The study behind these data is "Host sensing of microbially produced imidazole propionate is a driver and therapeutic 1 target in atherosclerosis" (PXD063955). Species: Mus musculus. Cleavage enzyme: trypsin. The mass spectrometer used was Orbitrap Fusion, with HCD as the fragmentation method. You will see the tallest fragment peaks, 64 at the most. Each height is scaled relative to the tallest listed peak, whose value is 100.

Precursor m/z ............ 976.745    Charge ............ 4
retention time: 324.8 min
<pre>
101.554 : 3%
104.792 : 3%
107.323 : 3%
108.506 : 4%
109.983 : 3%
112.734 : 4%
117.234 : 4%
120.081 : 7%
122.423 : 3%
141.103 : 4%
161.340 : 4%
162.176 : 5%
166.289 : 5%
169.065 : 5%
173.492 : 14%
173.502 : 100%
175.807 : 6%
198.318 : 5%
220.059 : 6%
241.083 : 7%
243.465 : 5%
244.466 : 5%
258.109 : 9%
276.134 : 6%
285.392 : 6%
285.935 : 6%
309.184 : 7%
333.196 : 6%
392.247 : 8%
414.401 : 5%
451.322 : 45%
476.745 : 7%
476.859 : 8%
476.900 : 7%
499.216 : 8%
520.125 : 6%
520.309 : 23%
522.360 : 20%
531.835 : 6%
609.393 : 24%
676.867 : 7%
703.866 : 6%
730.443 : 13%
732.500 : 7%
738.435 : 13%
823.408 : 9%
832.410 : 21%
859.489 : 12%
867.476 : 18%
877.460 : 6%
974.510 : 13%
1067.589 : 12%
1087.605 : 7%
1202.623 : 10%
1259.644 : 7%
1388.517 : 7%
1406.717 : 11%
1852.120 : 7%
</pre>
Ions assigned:
120.081  F immonium
258.109  internal QE
276.134  internal FQ
392.247  b1
451.322  y1
499.216  internal PAGASD
520.309  b2
522.360  y2
609.393  y3
730.443  b4
738.435  y4
859.489  b5
867.476  y5
974.510  b6
1067.589  y7
1087.605  b7
1202.623  b8
1259.644  b9
1406.717  b10
Ranked matches:
1. (tmtpro)-SQPLEDLDGFQELFQTPAGASDSVTVEESAK(tmtpro) (0.99)
Calculated mass: 3902.9559 Da; Intensity explained: 45%; Cleavages seen: 15 of 30; Protein match: Proliferation marker protein Ki-67 (Mki67, E9PVX6); Order not shown by the fragments: P3-L4, Q11-V24, T25-V26